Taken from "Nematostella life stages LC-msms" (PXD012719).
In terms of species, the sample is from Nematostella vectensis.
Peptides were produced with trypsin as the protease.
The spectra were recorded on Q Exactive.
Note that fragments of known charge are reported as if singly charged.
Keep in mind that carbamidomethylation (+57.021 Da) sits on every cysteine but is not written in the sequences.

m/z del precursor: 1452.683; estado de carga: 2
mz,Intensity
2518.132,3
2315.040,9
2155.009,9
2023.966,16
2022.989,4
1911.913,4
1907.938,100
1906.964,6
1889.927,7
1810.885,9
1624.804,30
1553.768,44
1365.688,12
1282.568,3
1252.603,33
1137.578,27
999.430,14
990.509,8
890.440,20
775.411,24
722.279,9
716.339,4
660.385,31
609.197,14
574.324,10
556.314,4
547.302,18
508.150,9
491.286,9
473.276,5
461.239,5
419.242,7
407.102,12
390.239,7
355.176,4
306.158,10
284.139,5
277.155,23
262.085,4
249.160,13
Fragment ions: 306.16 (y2) | 419.24 (y3) | 547.30 (y5) | 660.39 (y6) | 775.41 (y7) | 890.44 (y8) | 277.16 (b2) | 390.24 (b3) | 491.29 (b4) | 1889.93 (y17-NH3) | 473.28 (b4-H2O) | 574.32 (b5-H2O) | 249.16 (a2) | 355.18 (internal PWA) | 407.10 (internal CMD) | 508.15 (internal TCMD)
Suggested sequence: YIITTCMDPWATSIDFVDDLGAIMR
Probability correct: 0.90
Runners-up: n/a
Chemical formula: C129H198N30O40S3
Taxon: Nematostella vectensis
Observed mass: 2903.351 Da
Order not shown by the fragments: Y1-I2, T5-V17, G21-A22, M24-R25